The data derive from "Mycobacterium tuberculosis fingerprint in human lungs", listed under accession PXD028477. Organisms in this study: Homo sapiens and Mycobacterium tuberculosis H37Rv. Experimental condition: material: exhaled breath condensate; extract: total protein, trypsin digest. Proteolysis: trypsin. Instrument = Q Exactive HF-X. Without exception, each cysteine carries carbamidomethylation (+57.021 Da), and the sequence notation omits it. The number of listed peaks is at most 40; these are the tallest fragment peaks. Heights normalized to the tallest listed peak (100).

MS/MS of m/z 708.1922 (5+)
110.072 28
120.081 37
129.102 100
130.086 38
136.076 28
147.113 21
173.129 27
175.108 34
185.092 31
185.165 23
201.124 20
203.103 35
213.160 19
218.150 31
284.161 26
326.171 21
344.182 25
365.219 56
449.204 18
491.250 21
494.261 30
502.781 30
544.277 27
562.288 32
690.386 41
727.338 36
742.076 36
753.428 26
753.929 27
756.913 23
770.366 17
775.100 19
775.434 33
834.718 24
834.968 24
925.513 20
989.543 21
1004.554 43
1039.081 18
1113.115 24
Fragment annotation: 1004.554 is y8; 502.781 is y8^2; 753.428 is y12^2; 925.513 is y15^2 +TDK; 989.543 is y16^2 +Q; 1039.081 is y17^2 +V; 742.076 is y18^3 +F; 775.100 is y19^3 +V; 203.103 is b2 +TT; 185.092 is b2-18; 284.161 is b3-18; 1113.115 is b20-17^2; 175.108 is a2; 120.081 is Imm-F; 136.076 is Imm-Y; 753.929 is y12^2 isotope; 775.434 is y19^3 isotope
Proposed sequence: TTVLVKNEESLVFVQTDKPIYKPEQTVKFR
Confidence in the match: 0.90
Modified residues: none
Error: -1.2 ppm
Cleavages seen: 8 of 29
Species: Bos taurus
Observed mass: 3535.925 Da
Residues whose order the peaks leave open: V3-L11, T16-K18, P19-K22, P23-R30